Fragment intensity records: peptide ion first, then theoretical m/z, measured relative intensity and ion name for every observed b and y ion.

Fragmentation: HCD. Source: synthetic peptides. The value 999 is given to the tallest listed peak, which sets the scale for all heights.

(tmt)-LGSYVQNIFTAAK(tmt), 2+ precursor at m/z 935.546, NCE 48
343.254[639] "b1",
376.276[490] "y1",
400.276[549] "b2",
447.313[310] "y2",
487.308[999] "b3",
518.350[180] "y3",
619.398[130] "y4",
650.371[669] "b4",
749.440[300] "b5",
766.466[140] "y5",
877.498[200] "b6",
879.550[20] "y6",
991.541[220] "b7",
1104.625[40] "b8"

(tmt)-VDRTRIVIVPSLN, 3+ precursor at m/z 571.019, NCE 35
133.061[999] "y1",
246.145[243] "y2",
300.687[14] "b3 2+",
333.177[14] "y3",
429.261[71] "b5 2+",
430.230[128] "y4",
444.266[157] "b2",
485.803[29] "b6 2+",
535.338[214] "b7 2+",
556.345[14] "y10 2+",
591.880[542] "b8 2+",
634.396[43] "y11 2+",
641.414[728] "b9 2+",
689.940[57] "b10 2+",
733.456[785] "b11 2+",
789.998[128] "b12 2+"

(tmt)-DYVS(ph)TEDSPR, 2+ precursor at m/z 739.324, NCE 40
175.119[330] "y1",
272.172[240] "y2",
345.197[559] "b1",
359.204[999] "y3",
474.231[140] "y4",
508.260[300] "b2",
603.273[30] "y5",
607.329[130] "b3",
704.321[50] "y6"

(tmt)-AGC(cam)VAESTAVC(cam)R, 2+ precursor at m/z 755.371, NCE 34
175.119[899] "y1",
301.207[739] "b1",
518.259[470] "b3",
617.328[599] "b4",
688.365[639] "b5",
693.335[659] "y6",
817.408[809] "b6",
822.377[460] "y7",
893.415[679] "y8",
904.440[330] "b7",
992.483[430] "y9",
1076.524[509] "b9",
1175.593[310] "b10",
1209.535[999] "y11"

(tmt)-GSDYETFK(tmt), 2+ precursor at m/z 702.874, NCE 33
287.192[90] "b1",
374.224[80] "b2",
376.276[340] "y1",
489.251[999] "b3",
523.344[170] "y2",
624.392[270] "y3",
652.314[120] "b4",
753.434[90] "y4",
781.357[270] "b5",
882.404[140] "b6",
916.498[440] "y5",
1029.473[70] "b7",
1031.525[40] "y6",
1118.557[30] "y7"

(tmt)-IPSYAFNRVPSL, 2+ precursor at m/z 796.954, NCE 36
219.134[20] "y2",
316.187[90] "y3",
343.254[999] "b1",
440.307[10] "b2",
527.339[30] "b3",
571.356[30] "y5",
589.830[140] "b8 2+",
639.364[50] "b9 2+",
685.399[30] "y6",
690.402[40] "b4",
731.406[10] "b11 2+",
761.440[90] "b5",
832.468[50] "y7",
903.505[50] "y8",
908.508[50] "b6",
1022.551[40] "b7",
1066.568[40] "y9",
1153.600[40] "y10",
1250.653[739] "y11"

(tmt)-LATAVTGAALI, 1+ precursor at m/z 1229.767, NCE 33
343.254[280] "b1",
414.291[330] "b2",
515.339[440] "b3",
545.329[20] "y6",
586.376[999] "b4",
685.445[999] "b5",
786.492[480] "b6",
843.514[410] "b7",
914.551[699] "b8",
985.588[729] "b9",
1098.672[310] "b10"

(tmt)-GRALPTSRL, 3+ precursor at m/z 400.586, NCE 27
132.102[91] "y1",
222.150[454] "b2 2+",
257.669[182] "b3 2+",
287.171[545] "y5 2+",
314.211[363] "b4 2+",
375.235[91] "y3",
413.261[272] "b6 2+",
456.777[272] "b7 2+",
457.283[91] "y8 2+",
476.283[182] "y4",
573.336[999] "y5",
686.420[91] "y6"

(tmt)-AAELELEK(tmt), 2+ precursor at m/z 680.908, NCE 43
301.207[979] "b1",
372.244[569] "b2",
376.276[779] "y1",
501.287[999] "b3",
505.318[310] "y2",
614.371[360] "b4",
618.402[280] "y3",
743.414[649] "b5",
747.445[170] "y4",
856.498[190] "b6",
860.529[140] "y5",
985.540[130] "b7",
989.572[60] "y6",
1060.609[100] "y7"

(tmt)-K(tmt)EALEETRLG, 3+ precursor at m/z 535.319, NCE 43
189.123[192] "y2",
294.218[616] "b1 2+",
358.739[747] "b2 2+",
394.258[605] "b3 2+",
446.272[919] "y4",
450.800[555] "b4 2+",
515.321[999] "b5 2+",
575.315[272] "y5",
579.842[585] "b6 2+",
587.428[121] "b1",
630.366[343] "b7 2+",
704.357[222] "y6",
716.471[81] "b2",
787.508[61] "b3",
817.441[141] "y7",
888.479[232] "y8",
1017.521[212] "y9"

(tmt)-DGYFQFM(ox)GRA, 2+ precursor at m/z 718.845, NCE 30
246.156[43] "y2",
303.178[200] "y3",
345.197[999] "b1",
402.219[200] "b2",
565.282[471] "b3",
597.281[43] "y5",
674.321[271] "b9 2+",
712.350[442] "b4",
725.340[29] "y6",
840.409[642] "b5",
872.408[71] "y7",
987.477[314] "b6",
1092.493[143] "y9",
1134.513[71] "b7",
1191.534[43] "b8"

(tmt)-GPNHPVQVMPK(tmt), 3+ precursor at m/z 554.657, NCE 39
237.168[50] "y2 2+",
287.192[50] "b1",
318.177[490] "b4 2+",
366.703[100] "b5 2+",
376.276[210] "y1",
416.237[230] "b6 2+",
473.328[999] "y2",
480.267[310] "b7 2+",
498.287[440] "b3",
529.801[60] "b8 2+",
604.369[190] "y3",
635.346[420] "b4",
703.437[80] "y4",
831.496[80] "y5",
930.564[20] "y6",
1027.617[10] "y7"